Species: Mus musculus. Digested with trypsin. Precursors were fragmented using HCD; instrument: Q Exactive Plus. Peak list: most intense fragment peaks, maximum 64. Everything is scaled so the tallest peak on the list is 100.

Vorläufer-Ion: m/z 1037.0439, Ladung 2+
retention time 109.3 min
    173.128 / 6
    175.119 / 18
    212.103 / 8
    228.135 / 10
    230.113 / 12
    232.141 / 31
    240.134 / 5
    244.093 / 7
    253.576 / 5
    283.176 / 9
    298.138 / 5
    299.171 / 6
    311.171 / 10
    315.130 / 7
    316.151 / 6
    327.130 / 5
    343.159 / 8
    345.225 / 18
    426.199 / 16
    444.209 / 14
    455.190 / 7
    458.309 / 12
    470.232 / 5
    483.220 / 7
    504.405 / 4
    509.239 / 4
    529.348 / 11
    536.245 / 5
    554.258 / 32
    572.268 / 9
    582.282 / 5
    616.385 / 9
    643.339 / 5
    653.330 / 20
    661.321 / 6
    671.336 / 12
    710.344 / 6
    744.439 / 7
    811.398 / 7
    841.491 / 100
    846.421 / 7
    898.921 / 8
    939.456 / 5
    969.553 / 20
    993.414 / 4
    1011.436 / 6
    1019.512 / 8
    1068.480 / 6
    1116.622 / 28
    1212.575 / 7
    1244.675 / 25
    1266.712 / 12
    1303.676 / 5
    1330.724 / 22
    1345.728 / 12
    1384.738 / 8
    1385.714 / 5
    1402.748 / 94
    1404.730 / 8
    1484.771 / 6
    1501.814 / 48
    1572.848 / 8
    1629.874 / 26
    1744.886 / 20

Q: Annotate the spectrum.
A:
175.119: y1
212.103: b3-H2O
228.135: internal-GAV
230.113: b3
232.141: y2
244.093: internal-N(deam)GA
298.138: internal-TVN(deam)-H2O
311.171: b4-H2O
316.151: internal-TVN(deam)
343.159: internal-VN(deam)GA
345.225: y3
426.199: b5-H2O
444.209: b5
458.309: y4
483.220: b6-H2O
529.348: y5
554.258: b7-H2O
572.268: b7
643.339: a8
653.330: b8-H2O
671.336: b8
710.344: b9-H2O
744.439: y7
811.398: b10-H2O
841.491: y8
939.456: b11-H2O
969.553: y9
1116.622: y10
1244.675: y11
1345.728: y12
1384.738: y13-H2O
1385.714: y13-NH3
1402.748: y13
1501.814: y14
1572.848: y15
1629.874: y16
1744.886: y17

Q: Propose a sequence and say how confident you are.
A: AGTVN(deam)GAVGTQFQPQSALLGR
Conf.: very strong

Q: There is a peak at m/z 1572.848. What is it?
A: Identity of m/z 1572.848: y15 - the last 15 residues (AVGTQFQPQSALLGR), charge 1+.

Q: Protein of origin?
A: Metastasis-associated protein MTA3 (Mta3, Q924K8), residues 355 to 375.